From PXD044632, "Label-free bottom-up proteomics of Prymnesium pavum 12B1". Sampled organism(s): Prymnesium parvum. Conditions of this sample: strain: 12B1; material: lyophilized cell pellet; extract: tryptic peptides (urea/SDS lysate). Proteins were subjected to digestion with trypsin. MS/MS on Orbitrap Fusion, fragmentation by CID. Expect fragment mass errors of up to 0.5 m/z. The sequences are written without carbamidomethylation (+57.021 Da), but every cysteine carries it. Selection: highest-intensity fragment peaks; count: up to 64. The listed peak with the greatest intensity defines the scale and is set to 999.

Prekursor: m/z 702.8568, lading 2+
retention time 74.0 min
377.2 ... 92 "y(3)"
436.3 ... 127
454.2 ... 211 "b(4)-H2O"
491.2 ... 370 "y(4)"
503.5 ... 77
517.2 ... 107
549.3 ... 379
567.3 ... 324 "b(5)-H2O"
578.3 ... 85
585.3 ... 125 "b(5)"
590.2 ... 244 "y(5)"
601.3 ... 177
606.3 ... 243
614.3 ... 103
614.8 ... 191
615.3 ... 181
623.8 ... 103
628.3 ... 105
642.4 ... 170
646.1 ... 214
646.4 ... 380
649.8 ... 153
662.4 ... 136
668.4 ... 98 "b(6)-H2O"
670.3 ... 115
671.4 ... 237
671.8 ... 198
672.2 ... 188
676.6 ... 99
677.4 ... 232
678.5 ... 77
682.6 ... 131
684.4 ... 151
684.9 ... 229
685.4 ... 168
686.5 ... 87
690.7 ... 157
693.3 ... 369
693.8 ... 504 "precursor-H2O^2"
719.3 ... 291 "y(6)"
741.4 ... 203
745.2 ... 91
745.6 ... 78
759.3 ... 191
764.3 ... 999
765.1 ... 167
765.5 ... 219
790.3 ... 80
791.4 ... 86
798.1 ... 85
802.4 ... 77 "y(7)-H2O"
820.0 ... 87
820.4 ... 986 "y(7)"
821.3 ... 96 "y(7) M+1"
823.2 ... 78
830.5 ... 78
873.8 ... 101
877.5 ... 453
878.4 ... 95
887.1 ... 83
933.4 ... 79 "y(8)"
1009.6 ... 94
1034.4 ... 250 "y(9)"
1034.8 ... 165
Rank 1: EQITITEVNMAR 99%
Molecular formula: C58H101N17O21S | Error: -6.3 ppm | Protein match: Prefoldin subunit 3 (AB1Y20_011197, A0AB34IM78) | Protein's organism: Prymnesium parvum | Measured neutral mass: 1403.699 Da